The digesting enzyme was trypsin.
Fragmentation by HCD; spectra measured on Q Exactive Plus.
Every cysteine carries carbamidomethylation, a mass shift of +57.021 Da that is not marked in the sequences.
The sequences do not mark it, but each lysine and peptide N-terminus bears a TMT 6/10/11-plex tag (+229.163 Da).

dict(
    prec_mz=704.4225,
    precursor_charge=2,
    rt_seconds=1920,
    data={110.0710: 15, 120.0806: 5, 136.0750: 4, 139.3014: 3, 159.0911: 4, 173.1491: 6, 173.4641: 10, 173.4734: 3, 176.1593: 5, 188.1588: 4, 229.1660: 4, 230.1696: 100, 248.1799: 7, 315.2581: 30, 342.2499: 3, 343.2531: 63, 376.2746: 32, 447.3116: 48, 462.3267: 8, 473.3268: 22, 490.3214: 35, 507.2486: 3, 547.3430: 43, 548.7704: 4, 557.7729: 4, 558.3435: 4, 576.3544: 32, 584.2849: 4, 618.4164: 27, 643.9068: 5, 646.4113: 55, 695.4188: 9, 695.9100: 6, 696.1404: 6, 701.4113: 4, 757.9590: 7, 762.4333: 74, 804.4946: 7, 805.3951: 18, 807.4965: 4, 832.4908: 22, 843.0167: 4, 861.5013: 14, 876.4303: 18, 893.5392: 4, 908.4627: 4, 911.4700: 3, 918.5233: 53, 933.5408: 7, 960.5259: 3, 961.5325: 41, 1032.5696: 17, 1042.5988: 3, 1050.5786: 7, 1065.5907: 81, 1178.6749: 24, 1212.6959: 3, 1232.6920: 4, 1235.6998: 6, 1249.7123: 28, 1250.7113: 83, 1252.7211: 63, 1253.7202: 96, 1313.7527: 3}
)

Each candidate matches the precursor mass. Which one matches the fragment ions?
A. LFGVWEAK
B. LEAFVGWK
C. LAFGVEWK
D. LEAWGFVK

A fits best. For the b and y ions, the match counts are 14 for A, 4 for B, 4 for C and 4 for D.

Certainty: 0.99
Labelled peaks:
mz,ion
376.27,y1
447.31,y2
576.35,y3
762.43,y4
861.50,y5
918.52,y6
1065.59,y7
343.25,b1
490.32,b2
547.34,b3
646.41,b4
832.49,b5
961.53,b6
1032.57,b7
558.34,y3-H2O
315.26,a1
462.33,a2
618.42,a4
804.49,a5
933.54,a6
695.42,precursor-H2O++
695.91,precursor-NH3++
120.08,imm F
159.09,imm W
230.17,tag ion